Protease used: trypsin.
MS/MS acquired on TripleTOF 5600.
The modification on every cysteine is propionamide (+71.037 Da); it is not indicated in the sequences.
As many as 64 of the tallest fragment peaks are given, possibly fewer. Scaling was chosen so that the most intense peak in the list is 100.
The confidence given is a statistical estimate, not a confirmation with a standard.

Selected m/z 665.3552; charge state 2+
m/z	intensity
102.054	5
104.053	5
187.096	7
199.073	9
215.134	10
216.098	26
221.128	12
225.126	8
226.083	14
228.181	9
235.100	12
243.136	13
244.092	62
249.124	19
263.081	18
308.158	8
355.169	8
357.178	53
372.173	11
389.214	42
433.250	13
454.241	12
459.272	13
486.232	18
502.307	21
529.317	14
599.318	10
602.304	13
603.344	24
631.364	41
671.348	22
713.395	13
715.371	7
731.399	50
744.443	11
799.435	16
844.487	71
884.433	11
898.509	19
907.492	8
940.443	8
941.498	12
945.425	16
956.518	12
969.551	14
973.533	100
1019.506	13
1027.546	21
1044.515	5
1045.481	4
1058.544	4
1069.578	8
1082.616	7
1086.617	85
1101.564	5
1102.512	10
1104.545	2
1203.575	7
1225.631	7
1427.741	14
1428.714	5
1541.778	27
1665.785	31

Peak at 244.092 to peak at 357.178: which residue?
The gap amounts to 113.086; the matching residue is leucine or isoleucine (L/I) at residue mass 113.084.

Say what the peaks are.
y3 +NQK	389.214
y4 +L	502.307
y5 +T	603.344
y6 +Q	731.399
y7 +I	844.487
y8 +E	973.533
y9 +I	1086.617
b2 +NE	244.092
b3 +I	357.178
b8	941.498
y6-H2O	713.395
y8-NH3	956.518
y9-NH3	1069.578
y10-H2O(2+)	599.318
b2-H2O	226.083
a2	216.098
internal EI	243.136
Imm-E	102.054

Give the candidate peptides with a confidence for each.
{"NEIEIQTLNQK": 0.99}